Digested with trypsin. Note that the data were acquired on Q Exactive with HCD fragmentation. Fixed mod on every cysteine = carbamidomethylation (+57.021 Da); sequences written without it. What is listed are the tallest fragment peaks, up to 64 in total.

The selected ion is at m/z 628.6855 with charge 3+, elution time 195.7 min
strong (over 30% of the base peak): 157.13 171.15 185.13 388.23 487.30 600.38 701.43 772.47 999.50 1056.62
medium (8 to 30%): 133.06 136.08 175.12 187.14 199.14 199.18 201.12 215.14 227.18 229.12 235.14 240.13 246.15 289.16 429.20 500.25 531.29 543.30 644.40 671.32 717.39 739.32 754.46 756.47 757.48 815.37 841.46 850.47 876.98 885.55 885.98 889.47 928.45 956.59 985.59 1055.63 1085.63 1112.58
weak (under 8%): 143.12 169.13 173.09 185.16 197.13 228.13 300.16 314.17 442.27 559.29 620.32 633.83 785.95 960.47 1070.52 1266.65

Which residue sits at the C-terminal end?
Arginine, symbol R.

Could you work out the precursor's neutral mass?
Subtract 1.00728 from the m/z and multiply the result by 3: 1883.035 Da.

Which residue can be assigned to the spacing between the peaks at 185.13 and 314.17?
With a residue mass of 129.04, glutamate (E) matches the gap of 129.04.

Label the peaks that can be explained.
- 487.30: y4
- 701.43: y6
- 388.23: y3
- 772.47: y7
- 185.13: b2
- 600.38: y5
- 999.50: b9
- 157.13: a2
- 171.15: internal-VV-CO
- 175.12: y1
- 885.98: y16++
- 199.14: internal-VV
- 850.47: y15++
- 885.55: y8
- 429.20: b4
- 841.46: y15-H2O++
- 187.14: internal-TL-CO
- 876.98: y16-H2O++
- 201.12: internal-DI-CO
- 1085.63: y10
- 215.14: internal-TL
- 956.59: y9
- 1112.58: b10
- 289.16: y2
- 928.45: b8
- 500.25: b9++
- 229.12: internal-DI
- 671.32: b6
- 785.95: y14++
- 1266.65: b12-H2O
- 197.13: internal-TL-H2O
- 442.27: internal-KEAL
- 173.09: internal-AT
- 314.17: b3
- 633.83: b12-H2O++

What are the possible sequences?
IAEDIEKEALATLVVNR - very high, 99%

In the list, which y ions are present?
y1, y2, y3, y4, y5, y6, y7, y8, y9, y10, y14, y15 and y16.

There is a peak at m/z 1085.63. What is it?
The m/z 1085.63 peak is y10, meaning the last 10 residues (EALATLVVNR), charge 1+.